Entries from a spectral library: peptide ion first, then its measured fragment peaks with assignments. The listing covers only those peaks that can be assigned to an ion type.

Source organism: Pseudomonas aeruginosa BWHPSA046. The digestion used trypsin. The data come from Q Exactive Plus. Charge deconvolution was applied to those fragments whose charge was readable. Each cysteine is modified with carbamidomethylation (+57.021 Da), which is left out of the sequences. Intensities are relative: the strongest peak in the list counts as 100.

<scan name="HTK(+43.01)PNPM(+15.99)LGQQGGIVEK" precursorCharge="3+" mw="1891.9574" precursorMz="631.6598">
<masses>147.112 239.114 245.096 258.146 276.156 311.160 358.179 375.227 393.194 410.213 433.203 602.352 604.287 621.309 713.391 718.365 730.401 841.438 858.469 865.404 898.461 915.484 1028.581 1175.626 1272.663</masses>
<heights>7 8 17 9 18 13 8 12 8 11 5 23 13 100 5 35 13 8 9 11 9 67 35 5 29</heights>
<ion>"y1" "b2" "int PM(+15.99)" "y2-H2O" "y2" "b5²⁺" "int PM(+15.99)L" "y3" "b3-NH3" "b3" "b7²⁺" "y6" "b5-NH3" "b5" "y7-NH3" "b6" "y7" "y8-NH3" "y8" "b7" "y9-NH3" "y9" "y10" "y11" "y12"</ion>
</scan>
Estimated probability: 0.90

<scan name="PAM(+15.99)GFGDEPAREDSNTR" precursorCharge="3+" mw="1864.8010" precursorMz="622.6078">
<masses>141.102 169.097 175.119 477.245 523.255 673.799 747.336 767.331 1174.542 1550.671 1633.721 1697.716 1768.766</masses>
<heights>36 27 33 14 20 27 7 7 48 100 95 59 35</heights>
<ion>"a2" "b2" "y1" "y4" "y9²⁺" "y12²⁺" "y13²⁺" "y14-NH3²⁺" "y10" "y14" "y15-CH4SO" "y15" "y16"</ion>
</scan>
Estimated probability: 0.99